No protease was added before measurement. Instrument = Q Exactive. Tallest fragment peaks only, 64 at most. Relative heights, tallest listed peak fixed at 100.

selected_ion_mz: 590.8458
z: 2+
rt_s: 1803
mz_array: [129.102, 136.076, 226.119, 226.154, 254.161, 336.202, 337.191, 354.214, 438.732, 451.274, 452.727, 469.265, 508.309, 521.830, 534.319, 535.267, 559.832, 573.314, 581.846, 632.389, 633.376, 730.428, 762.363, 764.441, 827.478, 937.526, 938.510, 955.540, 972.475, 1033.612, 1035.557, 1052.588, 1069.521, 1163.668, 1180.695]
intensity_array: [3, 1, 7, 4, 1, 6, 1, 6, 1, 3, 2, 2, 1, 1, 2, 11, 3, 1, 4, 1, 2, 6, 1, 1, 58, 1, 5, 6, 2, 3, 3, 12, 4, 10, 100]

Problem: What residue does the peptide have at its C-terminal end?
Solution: It is phenylalanine (F).

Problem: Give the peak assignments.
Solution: y5 (633.38), y6 (730.43), y7 (827.48), y8 (955.54), y9 (1052.59), b2 (226.15), b3 (354.21), b4 (451.27), b9^2 (508.31), y8-18 (937.53), y8-17 (938.51), y8-18^2 (469.27), y9-17 (1035.56), b3-18 (336.20), b3-17 (337.19), precursor-18^2 (581.85), precursor (1180.70), internal-PQ (226.12), internal-PR (254.16)

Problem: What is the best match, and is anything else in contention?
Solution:
1. KPQPPPRTLF - confident, 99%